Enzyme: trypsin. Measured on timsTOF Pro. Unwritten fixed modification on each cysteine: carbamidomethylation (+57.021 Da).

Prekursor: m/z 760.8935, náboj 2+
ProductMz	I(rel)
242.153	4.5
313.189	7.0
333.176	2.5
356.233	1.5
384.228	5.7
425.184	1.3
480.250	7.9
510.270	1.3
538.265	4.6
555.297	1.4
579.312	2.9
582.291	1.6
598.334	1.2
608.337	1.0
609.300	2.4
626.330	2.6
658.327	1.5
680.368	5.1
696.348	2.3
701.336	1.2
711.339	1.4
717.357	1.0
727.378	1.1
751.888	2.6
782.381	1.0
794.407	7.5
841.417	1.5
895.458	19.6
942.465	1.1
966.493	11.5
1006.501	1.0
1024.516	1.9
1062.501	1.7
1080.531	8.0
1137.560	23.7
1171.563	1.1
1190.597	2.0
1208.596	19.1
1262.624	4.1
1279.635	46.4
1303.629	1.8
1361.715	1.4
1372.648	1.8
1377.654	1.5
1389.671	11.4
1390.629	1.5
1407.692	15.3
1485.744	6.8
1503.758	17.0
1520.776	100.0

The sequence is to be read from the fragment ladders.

The neutral mass is 1519.772 Da for the 2+ precursor at m/z 760.8935.

y ladder, read from the C-terminal end, beginning with water plus a proton (19.018):
y 333.176: +314.158 = a gap that fits K + W (order open)
y 480.250: +147.074 = F
y 579.312: +99.062 = V
y 680.368: +101.056 = T
y 794.407: +114.039 = N
y 895.458: +101.051 = T
y 966.493: +71.035 = A
y 1080.531: +114.038 = N
y 1137.560: +57.029 = G
y 1208.596: +71.036 = A
y 1279.635: +71.039 = A
y 1407.692: +128.057 = Q
Gap between the last y ion and the whole peptide (MH+): 113.09 = L/I

b series, N-terminal residue first, counted from a proton (1.007):
b2 242.153: +241.146 = a gap that fits L/I + Q (order open)
b3 313.189: +71.036 = A
b4 384.228: +71.039 = A
b6 555.297: +171.069 = a gap that fits G + N (order open)
b7 626.330: +71.033 = A
b8 727.378: +101.048 = T
b9 841.417: +114.039 = N
b10 942.465: +101.048 = T
b 1303.629: +361.164 = a gap, not read here
Interval from the last b ion to the full peptide (MH+ less H2O): 199.14 = a gap that fits A + K (order open)

b 1303.629 plus y 333.176 differs from the neutral mass plus two protons by 115.02 = D

Sequence with mass gaps: LQAAGNATNTVFD(199.14 Da). L is written for L/I.

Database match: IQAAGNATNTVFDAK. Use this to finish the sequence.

199.14: AK, 199.132 by calculation
The peptide's calculated mass is 1519.763 Da.

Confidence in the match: 99%
Peaks accounted for: 1520.78 prec; 1279.64 y13; 1137.56 y11; 895.46 y8; 1208.60 y12; 1407.69 y14; 966.49 y9; 1389.67 y14-18; 1080.53 y10; 480.25 y4; 794.41 y7; 313.19 b3; 384.23 b4; 680.37 y6; 538.27 b6-17; 242.15 b2; 1262.62 y13-17; 579.31 y5; 626.33 b7; 751.89 prec-18^2; 333.18 y3; 609.30 b7-17; 1190.60 y12-18; 1024.52 b11-17; 1303.63 b13; 1062.50 y10-18; 841.42 b9; 356.23 a4; 555.30 b6; 598.33 a7; 1171.56 b12-17; 727.38 b8; 942.47 b10